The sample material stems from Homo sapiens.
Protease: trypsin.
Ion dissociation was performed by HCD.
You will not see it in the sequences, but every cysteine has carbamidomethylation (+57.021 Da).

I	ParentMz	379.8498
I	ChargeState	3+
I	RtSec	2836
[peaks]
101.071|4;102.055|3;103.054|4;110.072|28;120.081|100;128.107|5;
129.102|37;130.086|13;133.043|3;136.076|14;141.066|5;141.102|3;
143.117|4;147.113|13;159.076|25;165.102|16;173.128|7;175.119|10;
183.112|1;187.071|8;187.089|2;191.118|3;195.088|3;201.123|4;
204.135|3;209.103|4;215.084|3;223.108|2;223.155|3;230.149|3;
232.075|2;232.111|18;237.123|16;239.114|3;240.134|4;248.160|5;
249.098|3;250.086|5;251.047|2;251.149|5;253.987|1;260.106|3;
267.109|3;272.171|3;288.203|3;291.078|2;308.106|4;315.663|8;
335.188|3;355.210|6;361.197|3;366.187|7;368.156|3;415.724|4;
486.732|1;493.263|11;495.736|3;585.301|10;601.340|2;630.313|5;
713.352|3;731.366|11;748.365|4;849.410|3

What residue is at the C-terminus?
Lysine [K].

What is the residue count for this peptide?
10 residues.

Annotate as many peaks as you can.
147.113 -> y1; 248.160 -> y2; 335.188 -> y3; 493.263 -> y5; 630.313 -> y6; 315.663 -> y6^2; 731.366 -> y7; 366.187 -> y7^2; 415.724 -> y8^2; 495.736 -> y9^2; 308.106 -> b2; 129.102 -> y1-H2O; 130.086 -> y1-NH3; 230.149 -> y2-H2O; 713.352 -> y7-H2O; 486.732 -> y9-H2O^2; 141.066 -> int SA-H2O; 159.076 -> int SA; 173.128 -> int VT-CO; 183.112 -> int VT-H2O; 201.123 -> int VT; 232.111 -> int CV-CO; 239.114 -> int TH; 260.106 -> int CV; 110.072 -> immonium H; 120.081 -> immonium F; 133.043 -> immonium C(cam)

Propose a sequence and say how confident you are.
{"FCVTHSASTK": "99%"}

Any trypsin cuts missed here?
No missed sites.

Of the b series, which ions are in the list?
b2.

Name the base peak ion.
Peak m/z 120.081 -> immonium F: the immonium ion of phenylalanine.

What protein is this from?
Regulator of G-protein signaling 22 (RGS22, Q8NE09), residues 509 to 518.